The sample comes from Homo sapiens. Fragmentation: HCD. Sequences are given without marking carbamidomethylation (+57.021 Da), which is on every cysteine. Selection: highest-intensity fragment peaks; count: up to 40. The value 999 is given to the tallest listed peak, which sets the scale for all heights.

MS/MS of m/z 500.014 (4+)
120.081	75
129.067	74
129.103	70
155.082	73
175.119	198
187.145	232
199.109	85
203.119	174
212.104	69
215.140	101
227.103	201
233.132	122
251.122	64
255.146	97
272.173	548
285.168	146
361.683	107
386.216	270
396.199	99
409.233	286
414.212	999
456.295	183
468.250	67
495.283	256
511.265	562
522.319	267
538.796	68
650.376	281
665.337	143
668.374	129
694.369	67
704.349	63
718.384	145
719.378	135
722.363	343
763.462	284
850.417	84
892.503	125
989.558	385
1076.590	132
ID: RGAEPPGGAGASPELQLHPR
Conf.: 0.99
Matched intensity: 82%
Bonds covered: 15 of 19
Precursor neutral mass: 1996.027 Da
Identified fragments: 129.067 int GA; 155.082 int PG; 175.119 y1; 199.109 int EP-CO; 212.104 int PGG; 227.103 int EP; 255.146 y2-NH3; 272.173 y2; 285.168 b3; 361.683 b8 2+; 386.216 a4; 396.199 b4-H2O; 409.233 y3; 414.212 b4; 468.250 int PELQ; 495.283 y8 2+; 511.265 b5; 522.319 y4; 538.796 y9 2+; 650.376 y5; 665.337 b7; 694.369 a8; 704.349 b8-H2O; 722.363 b8; 763.462 y6; 850.417 b10; 892.503 y7; 989.558 y8; 1076.590 y9